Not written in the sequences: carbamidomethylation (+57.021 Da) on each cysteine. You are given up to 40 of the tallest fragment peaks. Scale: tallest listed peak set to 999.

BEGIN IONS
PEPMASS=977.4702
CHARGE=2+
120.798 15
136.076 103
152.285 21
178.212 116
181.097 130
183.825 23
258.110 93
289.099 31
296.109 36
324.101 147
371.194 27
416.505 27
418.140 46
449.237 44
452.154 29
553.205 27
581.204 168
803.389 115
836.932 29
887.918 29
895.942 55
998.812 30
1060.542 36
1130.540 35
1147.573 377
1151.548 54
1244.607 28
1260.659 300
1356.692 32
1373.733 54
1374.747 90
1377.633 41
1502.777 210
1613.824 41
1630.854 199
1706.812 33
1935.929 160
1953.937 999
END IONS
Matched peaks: y4 at 449.237 | y7 +PEQ at 803.389 | y9 +TR at 1060.542 | y10 +S at 1147.573 | y11 +L at 1260.659 | y12 +I at 1373.733 | y13 +E at 1502.777 | y14 +Q at 1630.854 | y15^2 +C at 895.942 | b2 +YC at 324.101 | b3 +Q at 452.154 | b4 +E at 581.204 | b9 at 1151.548 | b11 +PE at 1377.633 | b14 +QSN at 1706.812 | y10-NH3 at 1130.540 | y12-NH3 at 1356.692 | y14-NH3 at 1613.824 | a2 at 296.109 | a4 at 553.205 | precursor at 1953.937 | QE internal at 258.110 | CQ internal at 289.099 | QEI internal at 371.194 | CQE internal at 418.140 | imm Y at 136.076
ID: YCQEILSTRPEQSNTK (0.99)
Precursor mass error: -0.2 ppm
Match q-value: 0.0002
Taxon: Trichoplusia ni
Neutral mass: 1952.926 Da
Residues the ladder does not order: T8-R9, P10-E11, S13-N14, T15-K16

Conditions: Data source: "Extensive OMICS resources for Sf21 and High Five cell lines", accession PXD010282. Species listed for the study: Spodoptera frugiperda and Trichoplusia ni. Sample conditions: strain: High Five; material: cells; extract: tryptic peptides, high pH reversed-phase prefractionated; method: MaxQuant Andromeda peak list, HCD FTMS. Digestion protease: trypsin. Processing: isotope clusters collapsed and converted to charge 1; other peaks left as measured.